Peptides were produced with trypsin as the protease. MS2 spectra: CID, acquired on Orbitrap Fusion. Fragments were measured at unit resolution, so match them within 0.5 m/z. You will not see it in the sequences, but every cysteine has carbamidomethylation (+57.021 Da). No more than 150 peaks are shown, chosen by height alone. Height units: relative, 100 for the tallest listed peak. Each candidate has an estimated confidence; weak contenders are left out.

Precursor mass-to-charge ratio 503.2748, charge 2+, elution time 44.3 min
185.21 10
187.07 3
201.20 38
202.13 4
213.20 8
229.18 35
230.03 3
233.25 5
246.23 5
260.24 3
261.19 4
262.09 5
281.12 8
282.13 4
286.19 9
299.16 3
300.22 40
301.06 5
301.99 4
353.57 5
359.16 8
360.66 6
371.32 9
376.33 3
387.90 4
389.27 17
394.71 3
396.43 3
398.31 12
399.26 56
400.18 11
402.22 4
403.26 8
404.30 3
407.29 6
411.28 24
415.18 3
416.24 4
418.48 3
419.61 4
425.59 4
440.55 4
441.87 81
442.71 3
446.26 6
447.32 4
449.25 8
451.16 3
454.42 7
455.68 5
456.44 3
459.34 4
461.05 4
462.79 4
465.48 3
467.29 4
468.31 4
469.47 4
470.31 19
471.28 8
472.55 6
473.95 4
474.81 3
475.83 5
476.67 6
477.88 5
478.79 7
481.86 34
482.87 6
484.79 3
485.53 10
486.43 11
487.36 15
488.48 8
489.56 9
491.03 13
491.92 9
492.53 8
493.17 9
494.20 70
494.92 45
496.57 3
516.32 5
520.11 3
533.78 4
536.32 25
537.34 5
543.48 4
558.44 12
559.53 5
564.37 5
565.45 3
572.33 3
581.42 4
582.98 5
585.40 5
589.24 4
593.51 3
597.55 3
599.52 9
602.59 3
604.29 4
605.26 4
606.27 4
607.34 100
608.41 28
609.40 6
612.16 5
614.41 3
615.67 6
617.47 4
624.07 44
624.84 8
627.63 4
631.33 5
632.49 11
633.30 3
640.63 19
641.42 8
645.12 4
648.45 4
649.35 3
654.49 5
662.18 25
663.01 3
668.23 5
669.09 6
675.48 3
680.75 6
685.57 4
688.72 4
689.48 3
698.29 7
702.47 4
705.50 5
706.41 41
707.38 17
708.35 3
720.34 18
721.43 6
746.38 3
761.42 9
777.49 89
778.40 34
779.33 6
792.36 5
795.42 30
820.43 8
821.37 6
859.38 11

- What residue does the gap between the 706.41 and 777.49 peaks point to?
  The gap amounts to 71.08; the matching residue is alanine (A) at residue mass 71.04.

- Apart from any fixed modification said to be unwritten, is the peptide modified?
  Yes, the peptide bears oxidation on M7.

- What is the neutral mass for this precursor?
  Using (m/z − 1.00728) × 2, the mass is 1004.535 Da.

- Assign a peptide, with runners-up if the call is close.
  DIAVAEM(ox)IK (prob. 98%)

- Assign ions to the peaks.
  y2 (260.24) | y3 (407.29) | y4 (536.32) | y5 (607.34) | y6 (706.41) | y7 (777.49) | b2 (229.18) | b3 (300.22) | b4 (399.26) | b5 (470.31) | b7 (746.38) | b8 (859.38) | a2 (201.20) | y3-H2O or y7++ (389.27) | precursor-H2O++ (494.20) | b4 13C (400.18) | b5 13C (471.28) | y4 13C (537.34) | y5 13C (608.41) | y6 13C (707.38) | y7 13C (778.40)

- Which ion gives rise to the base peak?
  m/z 607.34 is labelled y5, which refers to the last 5 residues (AEMIK), charge 1+.

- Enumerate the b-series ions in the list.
  b2, b3, b4, b5, b7 and b8.

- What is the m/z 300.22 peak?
  The annotation at m/z 300.22 is b3, which stands for the first 3 residues (DIA), charge 1+.

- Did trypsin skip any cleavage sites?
  None.